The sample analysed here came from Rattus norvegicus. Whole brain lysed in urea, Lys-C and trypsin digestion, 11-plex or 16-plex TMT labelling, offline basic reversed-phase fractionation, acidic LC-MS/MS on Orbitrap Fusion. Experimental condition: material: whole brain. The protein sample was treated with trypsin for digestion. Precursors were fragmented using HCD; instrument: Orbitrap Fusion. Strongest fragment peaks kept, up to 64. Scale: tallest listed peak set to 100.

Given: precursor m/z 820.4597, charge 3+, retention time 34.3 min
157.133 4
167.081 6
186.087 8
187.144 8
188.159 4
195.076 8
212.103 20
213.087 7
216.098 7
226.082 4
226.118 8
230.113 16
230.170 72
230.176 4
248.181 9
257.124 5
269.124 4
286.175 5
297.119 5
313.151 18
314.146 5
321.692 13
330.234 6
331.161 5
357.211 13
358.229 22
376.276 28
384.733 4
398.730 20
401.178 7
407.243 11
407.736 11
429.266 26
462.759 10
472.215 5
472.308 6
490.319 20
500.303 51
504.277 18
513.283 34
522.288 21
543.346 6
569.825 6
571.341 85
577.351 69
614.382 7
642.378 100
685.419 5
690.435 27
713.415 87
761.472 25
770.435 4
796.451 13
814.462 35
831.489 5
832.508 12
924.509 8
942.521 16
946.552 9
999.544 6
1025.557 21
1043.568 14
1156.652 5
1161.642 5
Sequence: [TMT6plex]-QAAAAATQTIAASQNAAISNK[TMT6plex]
Match confidence: 0.99
Mods: a TMT 6/10/11-plex tag on the N-terminus and a TMT 6/10/11-plex tag on K21 | Molecular formula: C98[13C]8H181N29[15N]2O35 | Mass error: +1.1 ppm | Bond coverage: 18 of 20 | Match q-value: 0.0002 | Source protein: Talin 2 (Tln2, D3ZA84) | Species: Rattus norvegicus
Peak labels:
* 642.378 = b5
* 713.415 = b6
* 571.341 = b4
* 230.170 = cleaved tag
* 577.351 = y3
* 500.303 = b3
* 814.462 = b7
* 376.276 = y1
* 690.435 = y4
* 429.266 = b2
* 761.472 = y5
* 358.229 = b1
* 1025.557 = b9-H2O
* 212.103 = internal TQ-H2O
* 490.319 = y2
* 313.151 = internal TQT-H2O
* 942.521 = b8
* 230.113 = internal TQ
* 1043.568 = b9
* 357.211 = internal TIAA
* 796.451 = b7-H2O
* 832.508 = y6
* 946.552 = y7
* 186.087 = internal NA
* 924.509 = b8-H2O
* 401.178 = internal ASQN
* 614.382 = a5
* 216.098 = internal SQ
* 543.346 = a4
* 472.308 = a3
* 330.234 = a1
* 257.124 = internal NAA
* 314.146 = internal QNA
* 1161.642 = y9
* 1156.652 = b10
* 685.419 = a6
* 286.175 = internal TIA
* 331.161 = internal TQT